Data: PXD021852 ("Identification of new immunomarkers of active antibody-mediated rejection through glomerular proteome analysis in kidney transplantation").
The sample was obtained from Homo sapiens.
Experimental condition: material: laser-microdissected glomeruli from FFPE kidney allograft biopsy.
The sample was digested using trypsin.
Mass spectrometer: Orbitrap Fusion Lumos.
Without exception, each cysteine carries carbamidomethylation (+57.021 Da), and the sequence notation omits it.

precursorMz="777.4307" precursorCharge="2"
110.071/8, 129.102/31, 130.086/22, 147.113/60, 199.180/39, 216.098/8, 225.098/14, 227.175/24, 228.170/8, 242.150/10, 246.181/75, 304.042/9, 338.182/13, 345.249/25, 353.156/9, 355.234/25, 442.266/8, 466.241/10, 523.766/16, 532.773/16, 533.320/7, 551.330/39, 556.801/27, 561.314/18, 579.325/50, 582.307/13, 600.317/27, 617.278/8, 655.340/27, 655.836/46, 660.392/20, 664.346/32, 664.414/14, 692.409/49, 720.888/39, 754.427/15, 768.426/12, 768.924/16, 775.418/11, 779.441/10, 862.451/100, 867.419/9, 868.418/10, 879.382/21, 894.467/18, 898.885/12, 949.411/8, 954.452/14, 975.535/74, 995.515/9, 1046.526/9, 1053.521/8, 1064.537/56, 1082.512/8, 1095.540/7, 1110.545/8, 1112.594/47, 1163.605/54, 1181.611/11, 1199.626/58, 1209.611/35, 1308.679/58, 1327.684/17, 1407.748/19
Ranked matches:
  ILQSHISDTS(+27.99)VVVK, probability 0.75
  ILQSHISDT(+27.99)SVVVK, probability 0.10
Precursor neutral mass: 1552.847 Da
Annotated peaks, taking the likeliest candidate:
147.11,y1
246.18,y2
345.25,y3
660.39,y6
775.42,y7
862.45,y8
975.54,y9
1112.59,y10
556.80,y10++
1199.63,y11
600.32,y11++
1327.68,y12
664.35,y12++
720.89,y13++
227.18,b2
355.23,b3
442.27,b4
579.33,b5
692.41,b6
779.44,b7
894.47,b8
995.52,b9
1110.55,b10
1209.61,b11
1308.68,b12
1407.75,b13
129.10,y1-H2O
130.09,y1-NH3
228.17,y2-H2O
1181.61,y11-H2O
655.34,y12-H2O++
655.84,y12-NH3++
561.31,b5-H2O
199.18,a2
551.33,a5
664.41,a6
768.43,parent-H2O++
768.92,parent-NH3++
216.10,int. QS
225.10,int. SH
242.15,int. LQ
338.18,int. SHI
353.16,int. QSH
466.24,int. LQSH
110.07,imm H